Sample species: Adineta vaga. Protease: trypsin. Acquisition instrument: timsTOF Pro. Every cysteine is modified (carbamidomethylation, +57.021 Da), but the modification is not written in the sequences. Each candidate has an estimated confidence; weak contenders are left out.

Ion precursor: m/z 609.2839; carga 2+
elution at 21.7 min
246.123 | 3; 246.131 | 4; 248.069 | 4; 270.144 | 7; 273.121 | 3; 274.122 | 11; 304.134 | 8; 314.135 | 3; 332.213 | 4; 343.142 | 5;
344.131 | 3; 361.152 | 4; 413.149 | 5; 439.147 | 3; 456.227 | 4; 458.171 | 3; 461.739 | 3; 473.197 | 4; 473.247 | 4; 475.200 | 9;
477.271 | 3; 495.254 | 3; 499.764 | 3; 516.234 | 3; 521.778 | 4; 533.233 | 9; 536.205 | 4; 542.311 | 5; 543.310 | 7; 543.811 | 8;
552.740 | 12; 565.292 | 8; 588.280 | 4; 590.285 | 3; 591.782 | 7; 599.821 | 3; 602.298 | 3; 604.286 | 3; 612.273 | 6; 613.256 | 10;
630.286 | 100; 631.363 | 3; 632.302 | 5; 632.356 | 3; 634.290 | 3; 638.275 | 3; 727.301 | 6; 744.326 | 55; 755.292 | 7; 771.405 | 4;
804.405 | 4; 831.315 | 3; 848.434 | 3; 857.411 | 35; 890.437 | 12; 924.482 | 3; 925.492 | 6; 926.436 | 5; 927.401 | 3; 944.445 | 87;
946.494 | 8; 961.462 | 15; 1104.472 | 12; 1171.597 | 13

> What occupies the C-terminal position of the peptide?
R, that is, arginine.

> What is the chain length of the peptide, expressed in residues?
Its length is 10 residues.

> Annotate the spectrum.
y4 (533.233); y5 +P (630.286); y6 +N (744.326); y7 +L (857.411); y8 +S (944.445); y9 +C (1104.472); y9²⁺ (552.740); b2 +LC (274.122); b3 +S (361.152); b5 +LN (588.280); y2-NH3 (273.121); y5-H2O (612.273); y5-NH3 (613.256); y6-NH3 (727.301); y8-H2O (926.436); b3-H2O (343.142); b4-H2O (456.227); internal CS (248.069); internal CSLN (475.200)

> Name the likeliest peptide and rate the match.
LCSLNPNEDR (0.99)

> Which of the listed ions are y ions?
y4, y5, y6, y7, y8 and y9.

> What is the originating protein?
RNB domain-containing protein (IZO911_LOCUS33238, A0A818YZ83, Adineta steineri), residues 427 to 436 (not unique: other genes encoding it, 5).